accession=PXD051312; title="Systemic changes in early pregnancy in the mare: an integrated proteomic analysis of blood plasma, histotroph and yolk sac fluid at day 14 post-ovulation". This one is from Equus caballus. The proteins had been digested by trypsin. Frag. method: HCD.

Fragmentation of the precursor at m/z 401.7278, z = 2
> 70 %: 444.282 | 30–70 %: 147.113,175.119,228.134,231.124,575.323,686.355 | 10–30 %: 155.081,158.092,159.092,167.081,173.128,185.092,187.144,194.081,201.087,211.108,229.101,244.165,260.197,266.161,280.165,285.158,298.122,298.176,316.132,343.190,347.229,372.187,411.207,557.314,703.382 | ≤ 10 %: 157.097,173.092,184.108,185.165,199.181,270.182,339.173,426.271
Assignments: 147.113 [y1] | 260.197 [y2] | 347.229 [y3] | 444.282 [y4] | 575.323 [y5] | 703.382 [y6] | 228.134 [b2] | 426.271 [y4-H2O] | 557.314 [y5-H2O] | 686.355 [y6-NH3] | 343.190 [y6-H2O^2] | 211.108 [b2-NH3] | 157.097 [PS-CO internal] | 167.081 [PS-H2O internal] | 185.092 [PS internal] | 229.101 [MP internal] | 280.165 [PSI-H2O internal] | 298.122 [MPS-H2O internal] | 298.176 [PSI internal] | 316.132 [MPS internal]
Leading candidate: VQMPSIK
Assignment confidence: confident, 99%
Other candidates: nothing close
Modified residues: none
Formula: C35H63N9O10S
Calculated monoisotopic mass: 801.4419 Da
Explained intensity: 62%
Backbone bonds with an ion: 6 of 6
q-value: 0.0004
Neutral mass: 801.441 Da